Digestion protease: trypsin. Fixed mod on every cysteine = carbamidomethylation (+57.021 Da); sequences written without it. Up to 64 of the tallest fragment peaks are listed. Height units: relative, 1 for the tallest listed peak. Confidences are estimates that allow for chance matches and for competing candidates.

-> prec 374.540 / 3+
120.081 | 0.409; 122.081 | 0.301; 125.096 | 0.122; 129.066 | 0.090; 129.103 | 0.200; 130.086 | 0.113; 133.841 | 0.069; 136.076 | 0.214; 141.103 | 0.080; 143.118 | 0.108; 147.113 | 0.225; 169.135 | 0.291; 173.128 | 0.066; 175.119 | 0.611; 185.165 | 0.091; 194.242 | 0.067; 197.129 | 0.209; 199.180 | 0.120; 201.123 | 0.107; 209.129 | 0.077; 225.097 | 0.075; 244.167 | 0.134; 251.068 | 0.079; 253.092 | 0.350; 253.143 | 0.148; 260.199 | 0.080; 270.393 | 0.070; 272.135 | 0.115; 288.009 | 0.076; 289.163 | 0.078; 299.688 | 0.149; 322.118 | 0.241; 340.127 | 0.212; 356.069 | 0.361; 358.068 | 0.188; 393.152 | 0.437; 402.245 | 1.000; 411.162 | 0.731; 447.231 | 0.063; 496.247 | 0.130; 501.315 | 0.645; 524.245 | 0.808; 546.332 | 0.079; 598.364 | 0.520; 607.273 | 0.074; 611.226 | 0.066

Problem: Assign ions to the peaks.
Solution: 169.135: internal PV-CO | 175.119: y1 | 197.129: internal PV | 225.097: a2 | 253.092: b2 | 272.135: y2-NH3 | 289.163: y2 | 299.688: y5 2+ | 322.118: b3-H2O | 340.127: b3 | 393.152: b4-H2O | 402.245: y3 | 411.162: b4 | 501.315: y4 | 524.245: b5 | 598.364: y5

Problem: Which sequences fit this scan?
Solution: DHSAIPVINR
Confidence: confident, 99%
Lower-ranked matches: -

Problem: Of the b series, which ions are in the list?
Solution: b2, b3, b4 and b5.